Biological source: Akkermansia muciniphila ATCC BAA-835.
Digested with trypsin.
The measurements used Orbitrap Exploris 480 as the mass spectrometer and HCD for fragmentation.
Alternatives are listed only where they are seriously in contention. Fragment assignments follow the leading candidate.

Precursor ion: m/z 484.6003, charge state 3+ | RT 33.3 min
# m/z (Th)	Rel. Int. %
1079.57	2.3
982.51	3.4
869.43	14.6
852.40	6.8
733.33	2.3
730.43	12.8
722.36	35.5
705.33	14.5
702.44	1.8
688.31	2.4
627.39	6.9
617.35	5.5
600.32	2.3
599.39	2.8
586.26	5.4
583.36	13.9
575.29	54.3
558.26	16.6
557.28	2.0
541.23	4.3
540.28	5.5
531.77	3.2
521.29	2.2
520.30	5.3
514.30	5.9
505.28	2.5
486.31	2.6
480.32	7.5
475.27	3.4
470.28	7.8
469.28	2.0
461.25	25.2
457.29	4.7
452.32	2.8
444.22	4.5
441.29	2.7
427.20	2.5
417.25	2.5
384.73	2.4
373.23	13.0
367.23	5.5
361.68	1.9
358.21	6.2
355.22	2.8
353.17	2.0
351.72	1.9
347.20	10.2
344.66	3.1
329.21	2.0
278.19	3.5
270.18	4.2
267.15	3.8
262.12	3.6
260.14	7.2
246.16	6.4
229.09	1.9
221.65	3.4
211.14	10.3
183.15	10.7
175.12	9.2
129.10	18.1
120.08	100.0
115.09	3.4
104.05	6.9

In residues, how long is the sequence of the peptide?
A total of 12 residues.

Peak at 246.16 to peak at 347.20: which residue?
With a residue mass of 101.05, threonine (T) matches the gap of 101.04.

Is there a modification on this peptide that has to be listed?
No.

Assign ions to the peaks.
104.05 is M immonium; 120.08 is F immonium; 175.12 is y1; 183.15 is IP-CO internal; 211.14 is IP internal; 229.09 is NN internal; 246.16 is y2; 260.14 is b2; 262.12 is FN internal; 347.20 is y3; 353.17 is y6-NH3²⁺; 355.22 is b3-H2O; 358.21 is PLF internal; 361.68 is y6²⁺; 373.23 is b3; 444.22 is y4-NH3; 452.32 is KIPL internal; 461.25 is y4; 470.28 is b4; 505.28 is PLFF internal; 531.77 is y9-NH3²⁺; 540.28 is y9²⁺; 557.28 is y5-H2O; 558.26 is y5-NH3; 575.29 is y5; 583.36 is b5; 702.44 is a6; 705.33 is y6-NH3; 722.36 is y6; 730.43 is b6; 852.40 is y7-NH3; 869.43 is y7; 982.51 is y8; 1079.57 is y9

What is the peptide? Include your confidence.
MKIPLFFNNTAR
Estimated probability: 99%

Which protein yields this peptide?
Diacylglycerol kinase catalytic region (Amuc_1643, B2UM19), residues 1 to 12.

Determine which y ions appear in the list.
y1, y2, y3, y4, y5, y6, y7, y8 and y9.